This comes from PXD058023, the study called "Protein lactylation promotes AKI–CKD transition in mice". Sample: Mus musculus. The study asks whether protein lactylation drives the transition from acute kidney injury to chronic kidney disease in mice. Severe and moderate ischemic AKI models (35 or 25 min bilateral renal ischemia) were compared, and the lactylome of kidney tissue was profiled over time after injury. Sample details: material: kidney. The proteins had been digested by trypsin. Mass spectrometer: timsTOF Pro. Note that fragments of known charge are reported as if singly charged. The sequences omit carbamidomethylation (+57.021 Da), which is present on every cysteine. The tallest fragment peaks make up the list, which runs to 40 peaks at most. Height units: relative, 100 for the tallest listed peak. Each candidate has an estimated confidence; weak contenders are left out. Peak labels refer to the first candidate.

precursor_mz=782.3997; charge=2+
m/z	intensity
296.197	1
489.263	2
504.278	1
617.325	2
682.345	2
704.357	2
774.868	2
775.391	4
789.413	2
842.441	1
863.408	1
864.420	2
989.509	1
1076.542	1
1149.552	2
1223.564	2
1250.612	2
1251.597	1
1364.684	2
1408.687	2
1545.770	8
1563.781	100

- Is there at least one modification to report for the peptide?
  Modified: yes (hydroxyisobutyrylation on K6).

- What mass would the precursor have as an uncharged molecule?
  The m/z less the proton mass (1.00728), all multiplied by 2, is 1562.785 Da.

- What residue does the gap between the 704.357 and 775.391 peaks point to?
  The observed gap, 71.034, agrees with the residue mass of alanine (A), 71.037.

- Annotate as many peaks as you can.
  y4 (489.263) | y5 (617.325) | y6 (704.357) | y7 (775.391) | y8 (989.509) | y9 (1149.552) | y10 (1250.612) | y11^2 (682.345) | b6 (789.413) | b3-H2O (296.197) | b7-H2O (842.441)

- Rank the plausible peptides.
  VTITCK[hydroxyisobutyryl]ASQDINK (fairly confident)

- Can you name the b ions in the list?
  b6.

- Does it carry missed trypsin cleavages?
  No missed sites.